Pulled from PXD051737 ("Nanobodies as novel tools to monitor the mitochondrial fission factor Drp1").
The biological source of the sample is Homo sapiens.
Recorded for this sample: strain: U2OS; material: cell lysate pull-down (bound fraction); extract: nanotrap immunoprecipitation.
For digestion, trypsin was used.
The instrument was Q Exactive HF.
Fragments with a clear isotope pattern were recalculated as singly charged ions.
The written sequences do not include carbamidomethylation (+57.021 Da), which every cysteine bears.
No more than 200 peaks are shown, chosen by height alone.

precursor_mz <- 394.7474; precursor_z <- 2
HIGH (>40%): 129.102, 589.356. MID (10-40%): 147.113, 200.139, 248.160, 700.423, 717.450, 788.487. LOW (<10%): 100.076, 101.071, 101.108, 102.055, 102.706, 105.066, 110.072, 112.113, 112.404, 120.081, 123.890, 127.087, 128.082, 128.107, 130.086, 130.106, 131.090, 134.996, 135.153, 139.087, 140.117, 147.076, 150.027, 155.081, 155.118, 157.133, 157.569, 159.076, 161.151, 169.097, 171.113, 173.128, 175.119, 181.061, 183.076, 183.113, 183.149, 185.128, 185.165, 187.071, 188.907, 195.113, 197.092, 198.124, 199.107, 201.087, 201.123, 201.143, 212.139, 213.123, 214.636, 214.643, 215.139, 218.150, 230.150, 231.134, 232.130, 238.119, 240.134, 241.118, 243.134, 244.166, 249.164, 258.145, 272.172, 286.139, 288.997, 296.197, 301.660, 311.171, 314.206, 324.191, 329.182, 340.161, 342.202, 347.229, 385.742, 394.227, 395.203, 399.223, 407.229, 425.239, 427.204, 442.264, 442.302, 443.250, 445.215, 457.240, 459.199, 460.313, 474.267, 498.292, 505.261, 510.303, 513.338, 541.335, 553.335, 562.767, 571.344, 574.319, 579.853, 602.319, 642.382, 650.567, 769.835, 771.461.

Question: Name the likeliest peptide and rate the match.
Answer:
#1 AKELVTK | 99%

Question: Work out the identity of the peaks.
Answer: 147.11 is y1 | 248.16 is y2 | 347.23 is y3 | 460.31 is y4 | 589.36 is y5 | 717.45 is y6 | 200.14 is b2 | 329.18 is b3 | 442.26 is b4 | 541.34 is b5 | 642.38 is b6 | 129.10 is y1-H2O | 130.09 is y1-NH3 | 230.15 is y2-H2O | 231.13 is y2-NH3 | 442.30 is y4-H2O | 571.34 is y5-H2O | 700.42 is y6-NH3 | 183.11 is b2-NH3 | 311.17 is b3-H2O | 425.24 is b4-NH3 | 213.12 is b4-NH3^2 | 513.34 is a5 | 385.74 is parent-H2O^2 | 788.49 is parent | 173.13 is VT-CO internal | 201.12 is VT internal | 215.14 is EL-CO internal | 240.13 is KE-H2O internal | 243.13 is EL internal | 258.15 is KE internal | 296.20 is LVT-H2O internal | 314.21 is LVT internal | 324.19 is ELV-H2O internal | 342.20 is ELV internal | 443.25 is ELVT internal | 101.11 is immonium K | 102.06 is immonium E | 130.11 is y1-H2O isotope | 131.09 is y1-NH3 isotope | 201.14 is b2 isotope | 249.16 is y2 isotope

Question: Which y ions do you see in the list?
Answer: y1, y2, y3, y4, y5 and y6.

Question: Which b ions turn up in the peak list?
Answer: b2, b3, b4, b5 and b6.

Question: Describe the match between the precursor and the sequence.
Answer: Theoretical m/z 394.7475; mass error -0.1 ppm.